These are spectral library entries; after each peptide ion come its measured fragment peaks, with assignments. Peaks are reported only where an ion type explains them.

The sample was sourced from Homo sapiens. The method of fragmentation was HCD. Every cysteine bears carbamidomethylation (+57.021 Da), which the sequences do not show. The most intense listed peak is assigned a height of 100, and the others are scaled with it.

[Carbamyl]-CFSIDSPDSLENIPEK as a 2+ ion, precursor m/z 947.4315
| 120.08 | 13 | = F immonium
| 129.10 | 10 | = y1-H2O
| 133.04 | 13 | = C(cam) immonium
| 147.11 | 20 | = y1
| 176.05 | 29 | = a1
| 199.11 | 7 | = internal-PE-CO
| 204.04 | 78 | = b1
| 227.10 | 23 | = internal-PE
| 235.11 | 5 | = internal-FS
| 258.14 | 12 | = y2-H2O
| 276.16 | 10 | = y2
| 300.12 | 9 | = internal-DSP
| 351.11 | 43 | = b2
| 373.21 | 100 | = y3
| 410.15 | 5 | = a3
| 413.20 | 12 | = internal-IDSP
| 420.13 | 49 | = b3-H2O
| 438.14 | 15 | = b3
| 486.29 | 13 | = y4
| 542.25 | 12 | = internal-PDSLE
| 600.34 | 5 | = y5
| 656.29 | 11 | = internal-PDSLEN
| 729.38 | 8 | = y6
| 929.50 | 11 | = y8
| 1141.57 | 16 | = y10
| 1343.64 | 10 | = y12
| 1408.57 | 5 | = b12
Assignment confidence: almost certain, 99%